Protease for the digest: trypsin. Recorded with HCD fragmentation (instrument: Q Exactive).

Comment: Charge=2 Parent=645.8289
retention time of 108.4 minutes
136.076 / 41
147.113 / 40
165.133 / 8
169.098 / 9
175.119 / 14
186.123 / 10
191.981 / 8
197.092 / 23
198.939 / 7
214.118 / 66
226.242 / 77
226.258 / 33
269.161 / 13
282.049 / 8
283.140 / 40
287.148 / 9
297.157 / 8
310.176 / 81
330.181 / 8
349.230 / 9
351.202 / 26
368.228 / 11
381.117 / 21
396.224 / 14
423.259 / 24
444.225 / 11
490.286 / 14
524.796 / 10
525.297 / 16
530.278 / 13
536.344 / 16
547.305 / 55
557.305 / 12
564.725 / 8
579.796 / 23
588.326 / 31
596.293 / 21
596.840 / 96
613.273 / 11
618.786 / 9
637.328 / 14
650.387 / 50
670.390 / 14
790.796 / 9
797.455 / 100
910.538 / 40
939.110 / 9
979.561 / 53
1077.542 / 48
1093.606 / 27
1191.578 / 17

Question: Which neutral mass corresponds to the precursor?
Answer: The calculation (m/z − 1.00728) × 2 returns 1289.643 Da.

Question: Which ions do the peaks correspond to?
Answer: 147.113 y(1) +K, 310.176 y(2) +Y, 423.259 y(3) +L, 536.344 y(4) +L, 650.387 y(5) +N, 797.455 y(6) +F, 910.538 y(7) +L, 1077.542 y(8) +S(+79.97), 1191.578 y(9) +N, 596.293 y(9)++, 214.118 b(2) +VN, 381.117 b(3) +S(+79.97), 979.561 y(8)-H3PO4, 490.286 y(8)-H3PO4++, 1093.606 y(9)-H3PO4, 547.305 y(9)-H3PO4++, 197.092 b(2)-NH3, 283.140 b(3)-H3PO4, 396.224 b(4)-H3PO4, 186.123 a(2), 596.840 p-H3PO4++, 282.049 internal NS(+79.97), 136.076 imm Y

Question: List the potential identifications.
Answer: VNS(+79.97)LFNLLYK
Probability correct: 99%

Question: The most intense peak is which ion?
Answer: m/z 797.455, ion y(6), the last 6 residues (FNLLYK), charge 1+.

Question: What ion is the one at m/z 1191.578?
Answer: The signal at m/z 1191.578 is annotated y(9): the last 9 residues (NSLFNLLYK), charge 1+.

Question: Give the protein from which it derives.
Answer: TRF2/HOY1 PH-like domain-containing protein (AXX17_At4g35270, A0A178V6Z0), residues 493 to 502; the same sequence is also encoded elsewhere (other genes: 4).